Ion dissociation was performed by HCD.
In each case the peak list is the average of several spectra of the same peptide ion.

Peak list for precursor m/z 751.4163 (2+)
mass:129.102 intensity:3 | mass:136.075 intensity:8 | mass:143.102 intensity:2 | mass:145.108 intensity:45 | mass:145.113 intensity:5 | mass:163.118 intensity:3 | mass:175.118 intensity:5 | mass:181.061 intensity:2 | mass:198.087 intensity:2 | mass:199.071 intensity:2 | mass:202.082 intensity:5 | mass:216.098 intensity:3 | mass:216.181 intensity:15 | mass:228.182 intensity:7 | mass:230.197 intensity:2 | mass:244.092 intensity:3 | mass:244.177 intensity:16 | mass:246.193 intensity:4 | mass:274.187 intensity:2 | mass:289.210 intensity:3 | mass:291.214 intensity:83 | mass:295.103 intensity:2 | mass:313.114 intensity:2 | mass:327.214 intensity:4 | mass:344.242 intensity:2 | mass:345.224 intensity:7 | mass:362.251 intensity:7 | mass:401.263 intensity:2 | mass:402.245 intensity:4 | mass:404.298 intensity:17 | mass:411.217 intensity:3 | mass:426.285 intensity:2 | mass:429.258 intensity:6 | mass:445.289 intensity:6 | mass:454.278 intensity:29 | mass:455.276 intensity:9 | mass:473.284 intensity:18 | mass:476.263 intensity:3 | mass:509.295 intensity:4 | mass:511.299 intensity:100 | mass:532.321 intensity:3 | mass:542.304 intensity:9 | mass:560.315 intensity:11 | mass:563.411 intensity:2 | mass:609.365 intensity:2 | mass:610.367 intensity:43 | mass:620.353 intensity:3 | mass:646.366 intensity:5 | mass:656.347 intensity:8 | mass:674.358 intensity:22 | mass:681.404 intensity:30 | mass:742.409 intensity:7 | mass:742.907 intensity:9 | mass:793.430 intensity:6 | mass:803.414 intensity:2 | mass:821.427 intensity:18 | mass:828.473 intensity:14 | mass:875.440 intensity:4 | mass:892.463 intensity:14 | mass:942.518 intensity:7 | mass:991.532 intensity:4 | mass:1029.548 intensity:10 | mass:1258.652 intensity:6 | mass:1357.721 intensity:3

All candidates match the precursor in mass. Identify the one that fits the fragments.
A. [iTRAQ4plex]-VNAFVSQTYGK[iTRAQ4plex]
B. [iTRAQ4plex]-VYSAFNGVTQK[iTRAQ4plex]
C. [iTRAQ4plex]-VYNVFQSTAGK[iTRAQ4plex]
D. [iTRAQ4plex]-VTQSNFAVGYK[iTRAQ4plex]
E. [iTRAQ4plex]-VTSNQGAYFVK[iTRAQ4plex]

Which one? D, [iTRAQ4plex]-VTQSNFAVGYK[iTRAQ4plex].

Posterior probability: 0.99
Annotated peaks:
511.30,y3
291.21,y1
145.11,whole tag
610.37,y4
681.40,y5
454.28,y2
674.36,b5
473.28,b3
821.43,b6
244.18,b1
216.18,a1
828.47,y6
892.46,b7
560.32,b4
1029.55,y8
455.28,b3-18
542.30,b4-18
742.91,p-17^2+
136.08,imm Y
656.35,b5-18
742.41,p-18^2+
942.52,y7
345.22,b2
445.29,a3
793.43,a6
1258.65,y10
202.08,internal SN
646.37,a5
991.53,b8
327.21,b2-18
875.44,b7-17
532.32,a4
216.10,internal QS
803.41,b6-18
198.09,internal QS-18
274.19,y1-17